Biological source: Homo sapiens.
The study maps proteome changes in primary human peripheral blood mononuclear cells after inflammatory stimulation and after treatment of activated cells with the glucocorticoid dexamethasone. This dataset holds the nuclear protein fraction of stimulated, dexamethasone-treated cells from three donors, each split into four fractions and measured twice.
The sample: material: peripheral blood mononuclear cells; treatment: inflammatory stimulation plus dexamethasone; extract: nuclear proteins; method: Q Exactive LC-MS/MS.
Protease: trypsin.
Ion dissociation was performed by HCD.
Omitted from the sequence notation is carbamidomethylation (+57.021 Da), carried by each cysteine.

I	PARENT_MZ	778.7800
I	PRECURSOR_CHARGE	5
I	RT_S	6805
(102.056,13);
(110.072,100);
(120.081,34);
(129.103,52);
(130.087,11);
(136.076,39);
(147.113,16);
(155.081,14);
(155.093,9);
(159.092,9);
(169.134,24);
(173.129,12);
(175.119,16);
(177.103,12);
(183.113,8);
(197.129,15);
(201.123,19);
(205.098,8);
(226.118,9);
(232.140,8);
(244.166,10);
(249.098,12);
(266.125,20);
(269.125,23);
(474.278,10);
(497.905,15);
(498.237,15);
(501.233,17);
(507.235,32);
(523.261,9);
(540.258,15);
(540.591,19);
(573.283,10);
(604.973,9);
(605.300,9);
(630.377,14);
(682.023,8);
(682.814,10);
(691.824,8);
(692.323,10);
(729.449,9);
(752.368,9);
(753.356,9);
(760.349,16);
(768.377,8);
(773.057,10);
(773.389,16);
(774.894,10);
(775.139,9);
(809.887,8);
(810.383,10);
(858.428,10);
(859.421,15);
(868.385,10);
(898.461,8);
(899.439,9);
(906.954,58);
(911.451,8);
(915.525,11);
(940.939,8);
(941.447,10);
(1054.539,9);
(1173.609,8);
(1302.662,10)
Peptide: HQGTVTEDKNNASHVVYPVPGNLEEEEWVRPVMK at M+1
Confidence in the match: strong
Alternatives: none in contention
Modified residues: none; Molecular formula: C170H262N48O55S; Theoretical neutral mass: 3887.8901 Da; Protein: SWI/SNF complex subunit SMARCC2 (SMARCC2, Q8TAQ2); Protein positions: 163-196; Residues whose order the peaks leave open: H1-Q2, G3-V5, T6-E7, K9-S13, P18-V19, G21-E24, P31-M33
Identified fragments:
- imm. E, 102.056
- imm. H, 110.072
- y1-H2O, 129.103
- y1-NH3, 130.087
- imm. Y, 136.076
- y1, 147.113
- PG internal, 155.081
- imm. W, 159.092
- PV-CO internal, 169.134
- TV-CO internal, 173.129
- TV-H2O internal, 183.113
- PV internal, 197.129
- TV internal, 201.123
- b2-NH3, 249.098
- b2, 266.125
- PGN internal, 269.125
- y4, 474.278
- b14 3+, 507.235
- b5, 523.261
- b15 3+, 540.258
- b15 3+ isotope, 540.591
- b16 3+, 573.283
- y15 3+, 604.973
- y5, 630.377
- b13-H2O 2+, 682.814
- b13 2+, 691.824
- b13 2+ isotope, 692.323
- y6, 729.449
- b7, 753.356
- b14 2+, 760.349
- b15 2+, 809.887
- b15 2+ isotope, 810.383
- y14 2+, 858.428
- b16 2+, 859.421
- b8, 868.385
- y15 2+, 906.954
- y7, 915.525
- b17 2+, 940.939
- b17 2+ isotope, 941.447
- y9, 1173.609
- y10, 1302.662